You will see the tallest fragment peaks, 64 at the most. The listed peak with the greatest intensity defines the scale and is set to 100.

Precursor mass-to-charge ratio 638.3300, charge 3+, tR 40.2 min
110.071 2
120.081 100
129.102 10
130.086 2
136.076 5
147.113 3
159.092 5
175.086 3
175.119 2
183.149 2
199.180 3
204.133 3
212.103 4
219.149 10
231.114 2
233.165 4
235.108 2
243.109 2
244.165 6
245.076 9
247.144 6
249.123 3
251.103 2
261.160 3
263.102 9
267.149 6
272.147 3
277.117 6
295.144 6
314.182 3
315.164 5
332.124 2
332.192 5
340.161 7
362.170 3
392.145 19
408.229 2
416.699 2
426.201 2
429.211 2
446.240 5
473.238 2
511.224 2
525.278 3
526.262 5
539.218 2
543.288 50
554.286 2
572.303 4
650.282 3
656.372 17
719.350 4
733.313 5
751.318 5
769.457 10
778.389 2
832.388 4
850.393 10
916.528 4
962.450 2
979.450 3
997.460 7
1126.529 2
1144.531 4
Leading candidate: DYKGDATVFFILPNQGK [very strong]
Calculated monoisotopic mass: 1911.9731 Da | Precursor error: -2.6 ppm | Share of listed intensity explained: 76% | Cleavages seen: 11 of 16 | Species: Homo sapiens | Neutral mass: 1911.968 Da
Fragment matches:
120.08,F immonium
129.10,y1-H2O
130.09,y1-NH3
136.08,Y immonium
147.11,y1
204.13,y2
212.10,internal-PN
219.15,internal-VF-CO
233.17,internal-FI-CO
243.11,internal-NQ
247.14,internal-VF
251.10,a2
261.16,internal-FI
267.15,internal-FF-CO
272.15,y5++
295.14,internal-FF
314.18,y3-H2O
315.16,y3-NH3
332.19,y3
340.16,internal-PNQ
408.23,internal-FFI
416.70,b8-H2O++
429.21,y4-NH3
446.24,y4
526.26,y5-NH3
543.29,y5
650.28,b6
656.37,y6
733.31,b7-H2O
751.32,b7
769.46,y7
832.39,b8-H2O
850.39,b8
916.53,y8
979.45,b9-H2O
997.46,b9
1126.53,b10-H2O
1144.53,b10

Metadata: Sampled organism(s): Homo sapiens. Sample conditions: material: urine; clinical group: healthy; extract: protein fraction (ultrafiltration retentate, digested); fraction: fraction 6; method: LC-MS/MS, Q Exactive. These are HCD spectra.